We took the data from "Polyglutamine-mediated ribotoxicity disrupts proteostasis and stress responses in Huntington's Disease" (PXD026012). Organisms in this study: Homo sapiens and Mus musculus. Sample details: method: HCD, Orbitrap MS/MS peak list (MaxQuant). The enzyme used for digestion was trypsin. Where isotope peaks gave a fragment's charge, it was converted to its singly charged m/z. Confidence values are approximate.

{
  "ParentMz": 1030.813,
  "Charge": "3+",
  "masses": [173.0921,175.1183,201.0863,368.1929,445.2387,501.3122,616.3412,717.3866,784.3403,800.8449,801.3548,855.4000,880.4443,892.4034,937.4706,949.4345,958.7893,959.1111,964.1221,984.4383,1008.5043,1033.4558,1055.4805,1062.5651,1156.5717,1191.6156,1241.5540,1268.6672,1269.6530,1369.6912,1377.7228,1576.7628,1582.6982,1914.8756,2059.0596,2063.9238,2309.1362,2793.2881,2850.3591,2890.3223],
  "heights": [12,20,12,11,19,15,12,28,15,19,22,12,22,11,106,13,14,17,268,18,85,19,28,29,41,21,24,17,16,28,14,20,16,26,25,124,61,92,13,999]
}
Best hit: AEPPQC(cam)TSLAWSADGQTLFAGYTDNLVR plus a sodium ion in place of a proton (+21.982 Da), site not determined [0.90]
Protein match: Small ribosomal subunit protein RACK1 (RACK1, P63244)
Annotation: 175.12 [y1], 501.31 [y4], 616.34 [y5], 717.39 [y6], 880.44 [y7], 937.47 [y8], 1008.50 [y9], 1268.67 [y11], 1369.69 [y12], 2793.29 [y25], 2890.32 [y26], 964.12 [y26³⁺], 201.09 [b2], 784.34 [b7], 984.44 [b9], 1055.48 [b10], 1241.55 [b11], 173.09 [a2]